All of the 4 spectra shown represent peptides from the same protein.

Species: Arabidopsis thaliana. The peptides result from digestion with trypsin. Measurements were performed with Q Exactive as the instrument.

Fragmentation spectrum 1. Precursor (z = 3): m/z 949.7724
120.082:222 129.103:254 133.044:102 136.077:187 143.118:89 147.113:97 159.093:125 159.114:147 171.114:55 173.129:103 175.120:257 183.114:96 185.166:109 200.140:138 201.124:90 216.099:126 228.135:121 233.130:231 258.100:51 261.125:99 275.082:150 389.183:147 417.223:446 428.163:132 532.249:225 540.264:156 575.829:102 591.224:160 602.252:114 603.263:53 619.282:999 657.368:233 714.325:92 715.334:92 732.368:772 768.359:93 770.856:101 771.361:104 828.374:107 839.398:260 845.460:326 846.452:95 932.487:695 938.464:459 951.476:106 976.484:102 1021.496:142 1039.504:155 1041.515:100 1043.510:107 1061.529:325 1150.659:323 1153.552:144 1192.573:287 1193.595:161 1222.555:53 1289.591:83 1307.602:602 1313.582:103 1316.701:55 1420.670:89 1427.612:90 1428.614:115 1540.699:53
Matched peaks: 133.044 immonium C(cam), 143.118 a2, 171.114 b2, 173.129 VT-CO internal, 175.120 y1, 183.114 VT-H2O internal, 200.140 NI-CO internal, 201.124 VT internal, 216.099 TN internal, 228.135 NI internal, 275.082 NC[+57.0215] internal, 417.223 y3, 532.249 y4, 540.264 b5, 602.252 y5-NH3, 619.282 y5, 714.325 b13++, 715.334 y6-NH3, 732.368 y6, 768.359 b7, 770.856 b14++, 771.361 b14++ isotope, 828.374 b15++, 839.398 b8, 845.460 y7, 932.487 y8, 938.464 b9, 1021.496 b10-H2O, 1039.504 b10, 1043.510 y9-H2O, 1061.529 y9, 1153.552 b11, 1192.573 y10, 1289.591 y11-H2O, 1307.602 y11, 1313.582 b12, 1420.670 y12, 1427.612 b13, 1428.614 b13 isotope, 1540.699 b14
Match: VAMTHPMAVTNC[+57.0215]NIDMESLISDQNR, very strong

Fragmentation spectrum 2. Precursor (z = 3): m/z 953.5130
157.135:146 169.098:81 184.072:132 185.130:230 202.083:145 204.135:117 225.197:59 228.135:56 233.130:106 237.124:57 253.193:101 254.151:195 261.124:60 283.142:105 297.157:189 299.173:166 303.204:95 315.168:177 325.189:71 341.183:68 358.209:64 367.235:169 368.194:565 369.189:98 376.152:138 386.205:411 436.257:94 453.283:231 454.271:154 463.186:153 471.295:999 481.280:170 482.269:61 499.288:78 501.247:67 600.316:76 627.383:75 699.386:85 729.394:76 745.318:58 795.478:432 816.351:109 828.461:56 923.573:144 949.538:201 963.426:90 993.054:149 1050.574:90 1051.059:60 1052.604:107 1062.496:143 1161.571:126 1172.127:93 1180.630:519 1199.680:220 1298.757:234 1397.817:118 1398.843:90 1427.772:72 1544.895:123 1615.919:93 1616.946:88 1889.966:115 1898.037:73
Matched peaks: 157.135 a2, 169.098 PA internal, 184.072 NS-H2O internal, 185.130 b2, 202.083 NS internal, 204.135 y2, 228.135 LN internal, 233.130 PY-CO internal, 254.151 GVP internal, 261.124 PY internal, 283.142 PGQ internal, 297.157 LNS-H2O internal, 299.173 b3, 303.204 y3, 315.168 LNS internal, 325.189 PAGV internal, 358.209 a4, 367.235 VPAV internal, 368.194 b4-H2O, 376.152 PYD internal, 386.205 b4, 454.271 y5-NH3, 463.186 PYDS internal, 471.295 y5, 481.280 b5-H2O, 482.269 b5-NH3, 499.288 b5, 501.247 PGQAF internal, 600.316 PGQAFV internal, 627.383 y7, 795.478 y9, 923.573 y10, 949.538 y19++, 993.054 y20++, 1050.574 y21++, 1052.604 y11, 1172.127 y23-NH3++, 1180.630 y23++, 1199.680 y12, 1298.757 y13, 1397.817 y14, 1544.895 y15, 1615.919 y16, 1898.037 y19
Match: ALNSLPYDSPGQAFVVFEKPAGVPAVGK, very strong

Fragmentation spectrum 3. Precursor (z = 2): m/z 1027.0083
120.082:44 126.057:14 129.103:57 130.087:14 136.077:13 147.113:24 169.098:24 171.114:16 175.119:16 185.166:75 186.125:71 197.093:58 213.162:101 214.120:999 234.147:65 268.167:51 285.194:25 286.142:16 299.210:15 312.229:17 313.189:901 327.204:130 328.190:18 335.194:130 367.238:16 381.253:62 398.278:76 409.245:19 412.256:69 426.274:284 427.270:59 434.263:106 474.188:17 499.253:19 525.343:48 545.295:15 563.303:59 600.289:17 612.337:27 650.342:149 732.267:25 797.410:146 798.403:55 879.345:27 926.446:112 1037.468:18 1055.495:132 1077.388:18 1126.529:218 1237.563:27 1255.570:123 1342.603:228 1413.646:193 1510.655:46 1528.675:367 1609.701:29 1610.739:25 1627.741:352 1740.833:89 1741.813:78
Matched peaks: 120.082 immonium F, 129.103 y1-H2O, 130.087 y1-NH3, 147.113 y1, 185.166 VI-CO internal, 186.125 a2, 197.093 b2-NH3, 213.162 VI internal, 214.120 b2, 234.147 y2, 285.194 a3, 286.142 VDA internal, 312.229 VIV internal, 313.189 b3, 327.204 NVI internal, 328.190 IVD internal, 335.194 y3, 398.278 a4, 409.245 b4-NH3, 426.274 b4, 434.263 y4, 525.343 b5, 545.295 y5-H2O, 563.303 y5, 650.342 y6, 797.410 y7, 926.446 y8, 1055.495 y9, 1126.529 y10, 1237.563 y11-H2O, 1255.570 y11, 1342.603 y12, 1413.646 y13, 1510.655 y14-H2O, 1528.675 y14, 1627.741 y15, 1740.833 y16
Match: VNVIVDASEAEEFSEVTSK, very strong

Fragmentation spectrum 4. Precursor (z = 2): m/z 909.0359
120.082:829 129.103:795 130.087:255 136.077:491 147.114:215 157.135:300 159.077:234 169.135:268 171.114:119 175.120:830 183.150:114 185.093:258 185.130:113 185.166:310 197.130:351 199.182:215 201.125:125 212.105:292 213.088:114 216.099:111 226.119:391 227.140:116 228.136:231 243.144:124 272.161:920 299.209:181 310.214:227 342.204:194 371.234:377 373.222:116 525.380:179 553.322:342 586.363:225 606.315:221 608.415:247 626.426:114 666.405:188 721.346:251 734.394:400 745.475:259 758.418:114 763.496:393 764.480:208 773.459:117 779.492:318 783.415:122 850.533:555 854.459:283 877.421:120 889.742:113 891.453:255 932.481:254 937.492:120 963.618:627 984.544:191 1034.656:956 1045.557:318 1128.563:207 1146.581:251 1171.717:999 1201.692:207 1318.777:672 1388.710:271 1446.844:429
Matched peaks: 120.082 immonium F, 157.135 AL-CO internal, 159.077 b2, 175.120 y1, 185.130 AL internal, 228.136 VQ internal, 272.161 b3, 371.234 b4, 553.322 y4, 586.363 y10++, 666.405 y5, 773.459 y13++, 779.492 y6, 783.415 b7, 850.533 y7, 854.459 b8, 963.618 y8, 1034.656 y9, 1171.717 y10, 1318.777 y11, 1446.844 y12
Match: SALVQFHALALLHQIR, very strong

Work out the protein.
Coatomer subunit gamma (At4g34450, Q0WW26).

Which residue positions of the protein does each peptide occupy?
SALVQFHALALLHQIR (191-206), VAMTHPMAVTNCNIDMESLISDQNR (319-343), VNVIVDASEAEEFSEVTSK (685-703), ALNSLPYDSPGQAFVVFEKPAGVPAVGK (704-731).

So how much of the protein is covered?
Coverage 10% (88/886 residues).